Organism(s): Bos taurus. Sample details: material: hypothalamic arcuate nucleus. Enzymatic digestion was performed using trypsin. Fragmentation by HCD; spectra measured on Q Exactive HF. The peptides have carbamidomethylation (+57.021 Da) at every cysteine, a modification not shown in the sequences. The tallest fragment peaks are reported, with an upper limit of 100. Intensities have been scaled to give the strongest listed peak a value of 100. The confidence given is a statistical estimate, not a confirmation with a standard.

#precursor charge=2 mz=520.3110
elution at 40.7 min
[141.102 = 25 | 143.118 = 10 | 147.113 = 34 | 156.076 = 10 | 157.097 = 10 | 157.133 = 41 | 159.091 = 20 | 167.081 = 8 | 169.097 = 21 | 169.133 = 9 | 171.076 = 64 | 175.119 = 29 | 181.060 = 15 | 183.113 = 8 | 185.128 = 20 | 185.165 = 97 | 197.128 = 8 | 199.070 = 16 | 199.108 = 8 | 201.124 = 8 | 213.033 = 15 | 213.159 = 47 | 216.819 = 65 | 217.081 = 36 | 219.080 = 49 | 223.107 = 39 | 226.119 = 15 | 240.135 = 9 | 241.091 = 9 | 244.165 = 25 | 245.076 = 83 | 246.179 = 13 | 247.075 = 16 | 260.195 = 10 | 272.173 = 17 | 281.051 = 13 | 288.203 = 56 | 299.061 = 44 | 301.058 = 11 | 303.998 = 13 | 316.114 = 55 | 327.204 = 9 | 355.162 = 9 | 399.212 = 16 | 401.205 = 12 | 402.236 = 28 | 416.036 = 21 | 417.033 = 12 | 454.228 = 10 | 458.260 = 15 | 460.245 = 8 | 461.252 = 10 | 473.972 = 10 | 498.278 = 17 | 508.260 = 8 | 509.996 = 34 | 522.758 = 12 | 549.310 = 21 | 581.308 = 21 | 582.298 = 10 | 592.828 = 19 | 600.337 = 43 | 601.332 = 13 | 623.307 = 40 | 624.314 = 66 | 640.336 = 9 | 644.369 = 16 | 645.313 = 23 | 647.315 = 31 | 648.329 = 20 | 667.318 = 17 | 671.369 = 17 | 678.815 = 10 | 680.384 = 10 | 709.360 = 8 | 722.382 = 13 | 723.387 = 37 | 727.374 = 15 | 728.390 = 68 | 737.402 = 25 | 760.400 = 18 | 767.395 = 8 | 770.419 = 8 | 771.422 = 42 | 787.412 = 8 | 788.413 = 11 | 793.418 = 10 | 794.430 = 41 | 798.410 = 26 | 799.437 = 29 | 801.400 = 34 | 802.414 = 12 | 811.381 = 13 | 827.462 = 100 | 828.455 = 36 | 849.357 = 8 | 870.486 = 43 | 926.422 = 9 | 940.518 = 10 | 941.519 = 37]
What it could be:
- LVVGAPQEVK [firm, 99%]
Chemical formula: C47H82N12O14
Calculated monoisotopic mass: 1038.6073 Da
Mass error: +0.1 ppm
Cleavages seen: 6 of 9
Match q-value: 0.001
Protein match: Integrin subunit alpha M (ITGAM, A0AAA9TSI5)
Residues: 46-55
Annotation: 147.113 = y1; 185.165 = a2; 213.159 = b2; 246.179 = y2; 600.337 = y5; 671.369 = y6; 728.390 = y7; 794.430 = b8; 827.462 = y8
Looks chimeric with: LAQSNGWGVM[+15.9949]VSHR [z=3] - 175.119 = y1; 185.128 = b2; 399.212 = y3; 498.278 = y4; 645.313 = y5; 801.400 = y7